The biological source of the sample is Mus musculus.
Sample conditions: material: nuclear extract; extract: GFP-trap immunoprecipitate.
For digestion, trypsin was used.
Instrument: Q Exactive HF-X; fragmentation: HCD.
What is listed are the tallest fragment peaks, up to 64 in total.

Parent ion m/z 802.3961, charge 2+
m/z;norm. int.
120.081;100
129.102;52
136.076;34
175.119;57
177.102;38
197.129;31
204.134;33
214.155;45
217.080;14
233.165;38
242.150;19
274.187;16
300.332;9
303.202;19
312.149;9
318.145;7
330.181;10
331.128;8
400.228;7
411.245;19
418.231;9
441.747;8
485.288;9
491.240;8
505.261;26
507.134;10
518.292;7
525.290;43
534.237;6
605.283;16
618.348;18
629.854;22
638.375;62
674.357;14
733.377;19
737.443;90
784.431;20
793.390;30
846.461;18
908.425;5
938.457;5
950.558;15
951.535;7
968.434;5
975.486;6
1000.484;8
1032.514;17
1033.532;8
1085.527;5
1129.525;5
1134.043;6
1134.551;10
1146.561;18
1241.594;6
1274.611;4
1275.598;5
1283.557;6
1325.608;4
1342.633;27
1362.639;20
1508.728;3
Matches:
1) QLSENGELDISDVGK (prob. 99%)
Modified residues: none; Formula: C66H110N18O28; Error: +2.5 ppm; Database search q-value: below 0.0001; Precursor neutral mass: 1602.778 Da
Fragment ions: 129.102 (y1-H2O), 204.134 (y2), 214.155 (a2), 242.150 (b2), 303.202 (y3), 418.231 (y4), 505.261 (y5), 618.348 (y6), 733.377 (y7), 793.390 (precursor-H2O(2+)), 846.461 (y8), 968.434 (b9-H2O), 975.486 (y9), 1032.514 (y10), 1129.525 (y11-NH3), 1146.561 (y11), 1275.598 (y12), 1283.557 (b12-H2O), 1362.639 (y13)